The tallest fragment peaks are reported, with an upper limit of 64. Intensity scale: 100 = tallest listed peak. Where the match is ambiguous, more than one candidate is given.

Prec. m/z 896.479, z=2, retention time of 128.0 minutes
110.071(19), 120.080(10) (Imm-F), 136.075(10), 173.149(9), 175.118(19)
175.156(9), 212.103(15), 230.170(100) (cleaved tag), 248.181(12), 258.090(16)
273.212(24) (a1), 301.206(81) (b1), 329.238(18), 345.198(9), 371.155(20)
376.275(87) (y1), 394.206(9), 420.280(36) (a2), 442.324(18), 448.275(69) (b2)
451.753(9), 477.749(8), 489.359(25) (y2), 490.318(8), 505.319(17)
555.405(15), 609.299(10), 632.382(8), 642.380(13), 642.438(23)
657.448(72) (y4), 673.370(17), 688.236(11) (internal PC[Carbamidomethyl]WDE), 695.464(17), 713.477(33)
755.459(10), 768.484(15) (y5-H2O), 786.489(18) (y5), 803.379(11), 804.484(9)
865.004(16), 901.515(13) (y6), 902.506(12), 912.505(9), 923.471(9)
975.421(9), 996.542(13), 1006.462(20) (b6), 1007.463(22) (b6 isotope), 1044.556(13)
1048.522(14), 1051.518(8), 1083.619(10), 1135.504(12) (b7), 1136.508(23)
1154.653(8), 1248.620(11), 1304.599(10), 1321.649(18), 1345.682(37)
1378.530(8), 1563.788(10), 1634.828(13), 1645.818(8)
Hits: {"[TMT6plex]-AFPC[Carbamidomethyl]WDEPAIK[TMT6plex]": 0.99}
Mods: a TMT 6/10/11-plex tag on the N-terminus, carbamidomethylation on C4 and a TMT 6/10/11-plex tag on K11
Matched intensity: 49%
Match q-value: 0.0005
Precursor neutral mass: 1790.943 Da

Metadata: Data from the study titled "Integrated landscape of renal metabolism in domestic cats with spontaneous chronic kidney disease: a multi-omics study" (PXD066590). Source species: Felis catus. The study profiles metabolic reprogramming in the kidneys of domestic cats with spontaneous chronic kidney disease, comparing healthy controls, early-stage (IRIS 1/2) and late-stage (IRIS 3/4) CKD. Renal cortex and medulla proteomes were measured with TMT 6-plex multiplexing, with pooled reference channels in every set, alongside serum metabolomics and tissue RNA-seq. Sample conditions: material: kidney cortex. For digestion, trypsin was used. Run on Orbitrap Fusion Lumos.